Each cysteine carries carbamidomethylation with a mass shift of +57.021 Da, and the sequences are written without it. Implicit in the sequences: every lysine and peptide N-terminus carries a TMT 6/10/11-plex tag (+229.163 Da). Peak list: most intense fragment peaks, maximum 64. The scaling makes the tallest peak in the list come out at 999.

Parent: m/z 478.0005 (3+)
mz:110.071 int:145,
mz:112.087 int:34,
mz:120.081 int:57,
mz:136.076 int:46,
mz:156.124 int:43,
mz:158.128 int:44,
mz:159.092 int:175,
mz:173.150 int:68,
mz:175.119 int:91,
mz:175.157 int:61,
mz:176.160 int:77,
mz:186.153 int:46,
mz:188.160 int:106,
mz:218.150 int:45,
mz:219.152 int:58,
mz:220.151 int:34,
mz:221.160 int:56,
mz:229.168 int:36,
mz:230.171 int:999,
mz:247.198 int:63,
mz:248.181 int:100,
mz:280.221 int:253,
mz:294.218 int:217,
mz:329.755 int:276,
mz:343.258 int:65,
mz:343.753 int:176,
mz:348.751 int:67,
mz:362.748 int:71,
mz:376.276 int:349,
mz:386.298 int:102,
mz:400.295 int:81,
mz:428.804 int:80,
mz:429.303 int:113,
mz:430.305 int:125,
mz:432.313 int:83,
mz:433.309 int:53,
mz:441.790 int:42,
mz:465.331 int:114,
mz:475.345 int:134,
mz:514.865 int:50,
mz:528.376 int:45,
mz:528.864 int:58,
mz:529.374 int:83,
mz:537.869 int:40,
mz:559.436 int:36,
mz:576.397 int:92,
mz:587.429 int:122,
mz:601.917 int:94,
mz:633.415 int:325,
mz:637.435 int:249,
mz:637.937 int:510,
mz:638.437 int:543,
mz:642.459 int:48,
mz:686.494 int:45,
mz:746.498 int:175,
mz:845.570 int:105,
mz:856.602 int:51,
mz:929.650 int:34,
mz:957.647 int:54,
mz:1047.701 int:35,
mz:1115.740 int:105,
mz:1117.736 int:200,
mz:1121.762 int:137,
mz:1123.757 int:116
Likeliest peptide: KVLGTVK, high, 99%
Modifications: only the fixed ones | Theoretical neutral mass: 1430.9793 Da | Measured neutral mass: 1430.980 Da | Stretches of unproven order: none
Annotation:
mz:110.071 int:145 (?),
mz:112.087 int:34 (?),
mz:120.081 int:57 (?),
mz:136.076 int:46 (?),
mz:156.124 int:43 (?),
mz:158.128 int:44 (?),
mz:159.092 int:175 (?),
mz:173.150 int:68 (?),
mz:175.119 int:91 (?),
mz:175.157 int:61 (?),
mz:176.160 int:77 (?),
mz:186.153 int:46 (?),
mz:188.160 int:106 (?),
mz:218.150 int:45 (?),
mz:219.152 int:58 (?),
mz:220.151 int:34 (?),
mz:221.160 int:56 (?),
mz:229.168 int:36 (?),
mz:230.171 int:999 (tag ion),
mz:247.198 int:63 (?),
mz:248.181 int:100 (?),
mz:280.221 int:253 (?),
mz:294.218 int:217 (b1²⁺),
mz:329.755 int:276 (?),
mz:343.258 int:65 (?),
mz:343.753 int:176 (b2²⁺),
mz:348.751 int:67 (?),
mz:362.748 int:71 (?),
mz:376.276 int:349 (y1),
mz:386.298 int:102 (?),
mz:400.295 int:81 (b3²⁺),
mz:428.804 int:80 (b4²⁺),
mz:429.303 int:113 (?),
mz:430.305 int:125 (?),
mz:432.313 int:83 (?),
mz:433.309 int:53 (?),
mz:441.790 int:42 (?),
mz:465.331 int:114 (?),
mz:475.345 int:134 (y2),
mz:514.865 int:50 (?),
mz:528.376 int:45 (?),
mz:528.864 int:58 (b6²⁺),
mz:529.374 int:83 (?),
mz:537.869 int:40 (?),
mz:559.436 int:36 (a1),
mz:576.397 int:92 (y3),
mz:587.429 int:122 (b1),
mz:601.917 int:94 (?),
mz:633.415 int:325 (y4),
mz:637.435 int:249 (?),
mz:637.937 int:510 (?),
mz:638.437 int:543 (?),
mz:642.459 int:48 (?),
mz:686.494 int:45 (b2),
mz:746.498 int:175 (y5),
mz:845.570 int:105 (y6),
mz:856.602 int:51 (b4),
mz:929.650 int:34 (a5),
mz:957.647 int:54 (b5),
mz:1047.701 int:35 (?),
mz:1115.740 int:105 (?),
mz:1117.736 int:200 (?),
mz:1121.762 int:137 (?),
mz:1123.757 int:116 (?)

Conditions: organism=Mus musculus. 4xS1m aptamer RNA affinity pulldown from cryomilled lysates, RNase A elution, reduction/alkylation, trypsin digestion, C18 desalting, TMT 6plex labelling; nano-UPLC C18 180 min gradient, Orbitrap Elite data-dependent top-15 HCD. Sample details: strain: C3H/10T1/2; material: cell lysate; extract: 4xS1m aptamer RNA pulldown, RNase A eluate. Protease: trypsin. Measured on LTQ Orbitrap Elite (HCD).